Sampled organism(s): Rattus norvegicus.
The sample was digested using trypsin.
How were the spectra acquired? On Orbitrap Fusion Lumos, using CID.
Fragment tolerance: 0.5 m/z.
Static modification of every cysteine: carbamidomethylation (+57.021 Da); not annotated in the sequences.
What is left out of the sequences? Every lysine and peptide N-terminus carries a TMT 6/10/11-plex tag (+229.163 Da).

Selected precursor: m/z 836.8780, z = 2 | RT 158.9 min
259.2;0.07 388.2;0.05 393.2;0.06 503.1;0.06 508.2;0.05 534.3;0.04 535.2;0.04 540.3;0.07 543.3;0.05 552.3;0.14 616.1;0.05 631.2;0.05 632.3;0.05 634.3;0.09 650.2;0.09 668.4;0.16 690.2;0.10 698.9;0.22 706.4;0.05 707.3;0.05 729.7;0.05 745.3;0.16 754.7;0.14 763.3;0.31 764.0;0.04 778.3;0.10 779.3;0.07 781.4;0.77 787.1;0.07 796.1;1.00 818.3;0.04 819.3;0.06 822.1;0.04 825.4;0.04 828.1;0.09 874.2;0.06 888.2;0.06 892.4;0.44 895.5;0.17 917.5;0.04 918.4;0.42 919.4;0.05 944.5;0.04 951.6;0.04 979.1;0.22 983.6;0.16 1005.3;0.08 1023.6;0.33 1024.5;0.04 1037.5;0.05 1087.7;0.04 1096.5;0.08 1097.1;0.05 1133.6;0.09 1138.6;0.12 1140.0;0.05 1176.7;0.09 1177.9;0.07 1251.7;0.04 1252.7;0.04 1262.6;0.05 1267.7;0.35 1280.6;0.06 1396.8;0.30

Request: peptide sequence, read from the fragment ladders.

The precursor ion at m/z 836.8780 carries charge 2+, so its neutral mass is 1671.741 Da.

From the C-terminus, the y series, with water plus one proton (19.018) as its origin:
y 535.2: +516.2 = a gap of unknown composition
y 650.2: +115.0 = D
y 778.3: +128.1 = Q
y 892.4: +114.1 = N
y 1133.6: +241.2 = a gap that fits L/I + Q (order open)
y 1280.6: +147.0 = F
From the final y ion to the full peptide (MH+): 392.1 = Y with the terminal +229.16

Stepping through the b ions from the N-terminus, beginning from a proton (1.007):
b1 393.2: +392.2 = Y with the terminal +229.16
b2 540.3: +147.1 = F
b3 668.4: +128.1 = Q
b4 781.4: +113.0 = L/I
b5 895.5: +114.1 = N
b6 1023.6: +128.1 = Q
b7 1138.6: +115.0 = D
b8 1267.7: +129.1 = E
b9 1396.8: +129.1 = E
From the last b ion up to MH+ less water: 257.9 = possibly E + E

Together the steps give YFQLNQDEE{257.9}, with each open stretch written as its mass. Any L could be I.

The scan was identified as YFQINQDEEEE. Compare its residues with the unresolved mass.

EE weighs 258.085, for the gap of 257.9.
The peptide's calculated mass is 1671.747 Da.

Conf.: 0.99
Peak identities: 259.2 (y2-H2O) | 388.2 (y3-H2O) | 393.2 (b1) | 535.2 (y4) | 540.3 (b2) | 632.3 (y5-H2O) | 650.2 (y5) | 668.4 (b3) | 763.3 (b4-H2O) | 778.3 (y6) | 779.3 (y6 isotope) | 781.4 (b4) | 828.1 (parent-H2O++) | 892.4 (y7) | 895.5 (b5) | 1023.6 (b6) | 1024.5 (b6 isotope) | 1133.6 (y9) | 1138.6 (b7) | 1262.6 (y10-H2O) | 1267.7 (b8) | 1280.6 (y10) | 1396.8 (b9)